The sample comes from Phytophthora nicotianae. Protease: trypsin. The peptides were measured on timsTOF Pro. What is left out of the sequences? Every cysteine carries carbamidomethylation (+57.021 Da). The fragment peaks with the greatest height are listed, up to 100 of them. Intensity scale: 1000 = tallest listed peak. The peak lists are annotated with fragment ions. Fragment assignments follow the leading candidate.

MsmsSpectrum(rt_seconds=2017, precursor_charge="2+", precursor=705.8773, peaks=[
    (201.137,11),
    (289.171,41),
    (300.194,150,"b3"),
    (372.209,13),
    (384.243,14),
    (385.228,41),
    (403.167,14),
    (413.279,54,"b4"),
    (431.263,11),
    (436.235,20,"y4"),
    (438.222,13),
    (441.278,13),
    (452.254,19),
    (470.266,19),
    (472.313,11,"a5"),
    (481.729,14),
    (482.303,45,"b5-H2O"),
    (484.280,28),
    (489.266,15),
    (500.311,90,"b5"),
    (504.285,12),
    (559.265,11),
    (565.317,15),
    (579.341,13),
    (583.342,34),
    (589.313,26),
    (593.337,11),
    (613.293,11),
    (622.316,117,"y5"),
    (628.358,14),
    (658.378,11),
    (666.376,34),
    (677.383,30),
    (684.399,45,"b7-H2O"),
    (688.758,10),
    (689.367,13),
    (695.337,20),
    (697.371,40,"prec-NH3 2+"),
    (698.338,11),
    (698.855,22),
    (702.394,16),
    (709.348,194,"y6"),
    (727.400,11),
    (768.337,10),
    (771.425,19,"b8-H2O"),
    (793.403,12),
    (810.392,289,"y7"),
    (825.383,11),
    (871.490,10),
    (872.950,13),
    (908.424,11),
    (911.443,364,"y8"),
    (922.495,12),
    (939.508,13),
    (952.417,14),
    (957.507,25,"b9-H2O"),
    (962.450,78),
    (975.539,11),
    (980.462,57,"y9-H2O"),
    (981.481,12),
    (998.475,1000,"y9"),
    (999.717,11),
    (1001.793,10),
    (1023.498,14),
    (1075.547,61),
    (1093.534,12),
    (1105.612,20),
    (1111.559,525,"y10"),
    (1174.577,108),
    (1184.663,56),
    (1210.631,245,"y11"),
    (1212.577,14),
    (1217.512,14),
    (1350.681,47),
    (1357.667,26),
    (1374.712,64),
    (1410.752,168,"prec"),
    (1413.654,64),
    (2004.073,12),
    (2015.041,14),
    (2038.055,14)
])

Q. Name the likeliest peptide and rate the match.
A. SIVISTTSWFGGR, almost certain

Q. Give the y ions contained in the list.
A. y4, y5, y6, y7, y8, y9, y10 and y11.

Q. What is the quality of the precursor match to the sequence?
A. A theoretical m/z of 705.8724 puts the error at +6.9 ppm.

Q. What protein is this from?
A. Cyclin-dependent kinase 20 (AM587_10006507, A0A0W8DZW1), residues 338 to 350 (shared; other genes: 2).